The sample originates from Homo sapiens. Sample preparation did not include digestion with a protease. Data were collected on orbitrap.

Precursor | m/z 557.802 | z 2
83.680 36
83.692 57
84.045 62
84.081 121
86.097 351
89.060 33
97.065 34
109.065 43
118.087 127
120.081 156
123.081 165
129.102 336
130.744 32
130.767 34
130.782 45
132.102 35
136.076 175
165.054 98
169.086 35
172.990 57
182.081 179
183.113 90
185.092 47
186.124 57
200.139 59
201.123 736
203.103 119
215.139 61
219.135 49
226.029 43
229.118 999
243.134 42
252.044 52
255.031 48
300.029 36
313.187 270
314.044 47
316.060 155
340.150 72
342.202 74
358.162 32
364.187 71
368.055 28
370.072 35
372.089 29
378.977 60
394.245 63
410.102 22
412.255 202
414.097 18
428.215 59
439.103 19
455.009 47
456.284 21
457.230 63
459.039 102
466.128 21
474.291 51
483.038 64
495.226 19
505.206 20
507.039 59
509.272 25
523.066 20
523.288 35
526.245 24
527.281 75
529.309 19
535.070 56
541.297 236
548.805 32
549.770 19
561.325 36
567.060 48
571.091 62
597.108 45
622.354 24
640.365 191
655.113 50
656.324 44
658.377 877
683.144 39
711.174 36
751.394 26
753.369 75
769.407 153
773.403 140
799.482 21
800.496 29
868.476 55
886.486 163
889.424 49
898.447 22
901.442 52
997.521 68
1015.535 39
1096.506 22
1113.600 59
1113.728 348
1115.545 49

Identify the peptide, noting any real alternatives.
VELDPSKVEV (0.99)

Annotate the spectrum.
  84.05 E-H2O immonium
  84.08 K-NH3 immonium
  86.10 L/I immonium
  118.09 y1
  185.09 internal-PS
  201.12 a2
  215.14 internal-EL-CO
  229.12 b2
  243.13 internal-EL
  313.19 internal-PSK
  340.15 internal-ELD-H2O
  342.20 b3
  358.16 internal-ELD
  412.26 internal-PSKV
  428.22 internal-DPSK
  456.28 y4-H2O
  457.23 b4
  474.29 y4
  541.30 internal-PSKVE
  561.33 y5
  640.37 y6-H2O
  658.38 y6
  751.39 b7-H2O
  769.41 b7
  773.40 y7
  868.48 b8
  886.49 y8
  997.52 b9
  1015.54 y9

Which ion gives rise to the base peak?
m/z 229.118 is due to b2, that is, the first 2 residues (VE), charge 1+.

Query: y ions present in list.
y1, y4, y5, y6, y7, y8 and y9.

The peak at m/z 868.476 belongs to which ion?
Assignment for m/z 868.476: b8, i.e. the first 8 residues (VELDPSKV), charge 1+.

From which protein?
Ras GTPase-activating protein 4 (RASA4, O43374), residues 382 to 391 (other genes whose proteins hold it: 1).